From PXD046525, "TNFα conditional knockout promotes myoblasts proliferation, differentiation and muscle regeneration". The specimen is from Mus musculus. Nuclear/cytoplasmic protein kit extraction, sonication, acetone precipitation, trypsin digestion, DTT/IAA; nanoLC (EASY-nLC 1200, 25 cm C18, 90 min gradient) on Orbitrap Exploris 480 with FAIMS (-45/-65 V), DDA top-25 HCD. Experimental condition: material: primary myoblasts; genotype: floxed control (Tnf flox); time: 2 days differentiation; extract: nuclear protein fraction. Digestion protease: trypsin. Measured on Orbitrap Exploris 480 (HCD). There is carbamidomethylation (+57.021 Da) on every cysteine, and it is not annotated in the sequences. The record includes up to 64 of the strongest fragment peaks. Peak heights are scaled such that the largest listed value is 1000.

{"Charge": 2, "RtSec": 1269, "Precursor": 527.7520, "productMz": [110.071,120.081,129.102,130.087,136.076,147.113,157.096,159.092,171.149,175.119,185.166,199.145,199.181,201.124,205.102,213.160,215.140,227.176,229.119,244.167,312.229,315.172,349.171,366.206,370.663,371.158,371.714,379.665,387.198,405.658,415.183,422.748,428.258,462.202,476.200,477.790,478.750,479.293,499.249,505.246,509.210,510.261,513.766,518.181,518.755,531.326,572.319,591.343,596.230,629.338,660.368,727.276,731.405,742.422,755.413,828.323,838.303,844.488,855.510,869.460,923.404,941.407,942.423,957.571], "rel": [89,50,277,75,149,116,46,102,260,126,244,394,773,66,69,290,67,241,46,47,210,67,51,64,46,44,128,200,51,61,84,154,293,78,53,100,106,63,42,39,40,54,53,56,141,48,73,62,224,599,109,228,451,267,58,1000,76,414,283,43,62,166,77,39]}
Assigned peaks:
y1 +K	147.113
y3 +SD	349.171
y5 +SC	596.230
y6 +M	727.276
y7 +T	828.323
y8 +L	941.407
b2 +LL	227.176
y1-H2O	129.102
y1-NH3	130.087
y7-H2O^2	405.658
y8-H2O	923.404
y8-H2O^2	462.202
a2	199.181
Best candidate: LLTMSCSDK, secure
Calculated mass: 1053.4835 Da
Error: +5.7 ppm
Matched intensity: 33%
Cleavages seen: 6 of 8
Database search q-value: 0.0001
Protein: Double-stranded RNA-specific editase 1 (Adarb1, Q91ZS8)
Species: Mus musculus
Stretches of unproven order: S5-C6, S7-D8